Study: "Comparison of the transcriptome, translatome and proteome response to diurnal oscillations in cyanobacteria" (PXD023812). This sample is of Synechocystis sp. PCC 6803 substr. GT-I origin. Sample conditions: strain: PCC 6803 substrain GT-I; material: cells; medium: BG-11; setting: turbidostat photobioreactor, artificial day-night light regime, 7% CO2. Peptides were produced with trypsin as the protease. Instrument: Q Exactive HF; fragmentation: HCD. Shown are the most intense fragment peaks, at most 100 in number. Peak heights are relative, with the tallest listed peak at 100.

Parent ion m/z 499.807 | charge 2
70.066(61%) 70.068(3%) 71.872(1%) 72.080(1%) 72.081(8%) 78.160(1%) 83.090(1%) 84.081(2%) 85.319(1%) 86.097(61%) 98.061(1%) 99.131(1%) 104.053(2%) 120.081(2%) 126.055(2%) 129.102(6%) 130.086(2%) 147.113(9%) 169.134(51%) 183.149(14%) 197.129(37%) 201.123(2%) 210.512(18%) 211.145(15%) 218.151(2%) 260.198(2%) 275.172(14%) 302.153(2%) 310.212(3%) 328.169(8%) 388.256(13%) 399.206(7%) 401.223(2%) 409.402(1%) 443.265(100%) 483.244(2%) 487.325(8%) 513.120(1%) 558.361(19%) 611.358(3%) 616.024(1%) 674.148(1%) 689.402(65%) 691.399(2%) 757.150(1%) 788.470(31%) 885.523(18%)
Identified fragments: y1 (147.113); y2 (218.151); y3 (275.172); y4 (388.256); y5 (487.325); y6 (558.361); y7 (689.402); y8 (788.470); y9 (885.523); y9++ (443.265); b2 (211.145); b3 (310.212); b6 (611.358); y1-H2O (129.102); y1-NH3 (130.086); y2-NH3 (201.123); a2 (183.149); internal PV-CO (169.134); internal PV (197.129); internal VMA (302.153); internal PVM (328.169); internal PVMA (399.206); internal VMAV (401.223); immonium P (70.066); immonium V (72.081); immonium K-NH3 (84.081); immonium L/I (86.097); immonium M (104.053)
Rank 1: IPVMAVIGAK (very strong, 99%)
PTMs: none
Calculated monoisotopic mass: 997.5994 Da
Taxon: Synechocystis sp.
Neutral mass: 997.599 Da
Residues the ladder does not order: none